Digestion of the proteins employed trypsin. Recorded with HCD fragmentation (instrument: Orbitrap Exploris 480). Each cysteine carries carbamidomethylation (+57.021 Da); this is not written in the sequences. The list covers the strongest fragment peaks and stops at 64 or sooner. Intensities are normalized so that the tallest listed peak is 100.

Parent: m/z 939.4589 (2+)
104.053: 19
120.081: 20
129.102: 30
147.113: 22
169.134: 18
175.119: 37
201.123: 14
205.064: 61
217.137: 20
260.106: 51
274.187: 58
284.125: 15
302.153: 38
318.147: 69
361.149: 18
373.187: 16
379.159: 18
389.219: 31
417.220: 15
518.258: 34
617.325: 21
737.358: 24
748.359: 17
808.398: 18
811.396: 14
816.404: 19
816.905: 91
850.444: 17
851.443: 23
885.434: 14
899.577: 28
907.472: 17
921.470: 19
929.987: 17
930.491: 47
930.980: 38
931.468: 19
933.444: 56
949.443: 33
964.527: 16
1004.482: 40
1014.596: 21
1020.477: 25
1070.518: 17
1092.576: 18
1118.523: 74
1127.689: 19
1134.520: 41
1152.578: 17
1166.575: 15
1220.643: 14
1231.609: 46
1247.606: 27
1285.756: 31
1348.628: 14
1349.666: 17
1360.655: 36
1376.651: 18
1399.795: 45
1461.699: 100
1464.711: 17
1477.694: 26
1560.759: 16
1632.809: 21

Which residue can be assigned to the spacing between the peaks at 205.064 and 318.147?
The gap amounts to 113.083; the matching residue is leucine or isoleucine (L/I) at residue mass 113.084.

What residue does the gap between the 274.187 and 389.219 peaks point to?
The observed gap, 115.032, agrees with the residue mass of aspartate (D), 115.027.

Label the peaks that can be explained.
175.119 y1 | 274.187 y2 | 389.219 y3 | 617.325 y5 | 748.359 y6 | 933.444 y8 | 1004.482 y9 | 1118.523 y10 | 1231.609 y11 | 1461.699 y13 | 1560.759 y14 | 205.064 b2 | 318.147 b3 | 417.220 b4 | 518.258 b5 | 1360.655 b13 | 104.053 imm. M

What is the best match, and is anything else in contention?
1. GM(+15.99)LVTELNAGQMVEDVR, 0.99